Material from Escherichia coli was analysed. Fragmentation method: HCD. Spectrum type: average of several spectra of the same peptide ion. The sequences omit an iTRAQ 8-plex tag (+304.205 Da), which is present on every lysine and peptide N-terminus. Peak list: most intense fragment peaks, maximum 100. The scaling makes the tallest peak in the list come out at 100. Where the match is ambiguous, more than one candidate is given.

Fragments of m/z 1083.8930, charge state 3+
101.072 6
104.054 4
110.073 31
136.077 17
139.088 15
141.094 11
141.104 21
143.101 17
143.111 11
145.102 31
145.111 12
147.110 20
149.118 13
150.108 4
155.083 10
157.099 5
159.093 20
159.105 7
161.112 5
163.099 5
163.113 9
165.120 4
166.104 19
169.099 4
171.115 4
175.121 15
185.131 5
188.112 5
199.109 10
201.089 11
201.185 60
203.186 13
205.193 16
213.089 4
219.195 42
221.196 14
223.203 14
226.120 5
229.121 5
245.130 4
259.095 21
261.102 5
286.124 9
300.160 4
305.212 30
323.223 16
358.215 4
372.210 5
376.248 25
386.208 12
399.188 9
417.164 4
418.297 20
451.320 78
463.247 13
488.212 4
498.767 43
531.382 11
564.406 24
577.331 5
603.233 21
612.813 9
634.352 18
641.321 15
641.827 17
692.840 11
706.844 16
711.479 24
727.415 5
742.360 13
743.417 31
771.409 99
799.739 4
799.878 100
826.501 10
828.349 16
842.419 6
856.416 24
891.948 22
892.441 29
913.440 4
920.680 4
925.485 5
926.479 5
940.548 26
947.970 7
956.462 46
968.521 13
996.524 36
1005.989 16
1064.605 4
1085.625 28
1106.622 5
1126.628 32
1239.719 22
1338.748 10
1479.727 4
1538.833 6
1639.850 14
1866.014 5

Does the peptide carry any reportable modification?
No reportable modification.

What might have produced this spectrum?
1. ANSGHPGAPMGMADIAEVLWNDFLK | 0.99

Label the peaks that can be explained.
799.878 (b14^2) | 771.409 (b5) | 451.320 (y1) | 956.462 (b17^2) | 498.767 (b8^2) | 996.524 (b8) | 1126.628 (y6) | 743.417 (a5) | 110.073 (immonium H) | 305.212 (cleaved tag) | 892.441 (b16^2 M+1) | 940.548 (y5) | 376.248 (b1) | 564.406 (y2) | 711.479 (y3) | 856.416 (b15^2) | 891.948 (b16^2) | 1239.719 (y7) | 141.104 (int. AP-CO) | 603.233 (int. PMGMAD) | 159.093 (immonium W) | 634.352 (b4) | 641.827 (b11^2 M+1) | 1005.989 (b18^2) | 706.844 (b12^2) | 641.321 (b11^2) | 742.360 (b13^2) | 968.521 (a8) | 463.247 (b7^2) | 386.208 (b5^2) | 201.089 (int. AE) | 826.501 (y4) | 155.083 (int. PG) | 612.813 (b10^2) | 286.124 (int. PMG) | 226.120 (int. PGA) | 926.479 (b7 M+1) | 229.121 (int. DI) | 577.331 (b3) | 925.485 (b7) | 185.131 (int. IA) | 104.054 (immonium M) | 417.164 (int. PMGM) | 169.099 (int. AP) | 300.160 (int. ADI)

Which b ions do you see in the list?
b1, b3, b4, b5, b7, b8, b10, b11, b12, b13, b14, b15, b16, b17 and b18.

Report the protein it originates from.
Transketolase 2 (tktB, P33570), residues 21 to 45.